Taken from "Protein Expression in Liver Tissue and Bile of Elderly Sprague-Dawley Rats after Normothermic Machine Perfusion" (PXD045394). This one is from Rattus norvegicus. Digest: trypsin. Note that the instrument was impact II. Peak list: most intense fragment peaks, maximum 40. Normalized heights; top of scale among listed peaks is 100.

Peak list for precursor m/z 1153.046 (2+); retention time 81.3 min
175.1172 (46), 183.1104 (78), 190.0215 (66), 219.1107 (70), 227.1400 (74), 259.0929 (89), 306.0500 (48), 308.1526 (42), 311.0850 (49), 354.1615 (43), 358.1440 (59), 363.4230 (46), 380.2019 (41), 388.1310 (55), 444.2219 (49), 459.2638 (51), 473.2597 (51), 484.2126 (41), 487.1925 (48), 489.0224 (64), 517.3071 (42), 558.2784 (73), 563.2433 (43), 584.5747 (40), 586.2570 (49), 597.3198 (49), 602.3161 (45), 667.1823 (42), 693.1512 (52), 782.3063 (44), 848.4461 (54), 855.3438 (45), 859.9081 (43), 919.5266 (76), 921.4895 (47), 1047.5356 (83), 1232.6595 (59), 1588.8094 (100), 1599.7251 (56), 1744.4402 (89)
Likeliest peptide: VEEEVMNDQALQALSDSLGTR
Assignment confidence: possible
Close rivals: -
Precursor neutral mass: 2304.077 Da
Peaks accounted for: 175.1172 -> y1, 848.4461 -> y8, 1047.5356 -> y10, 1588.8094 -> y15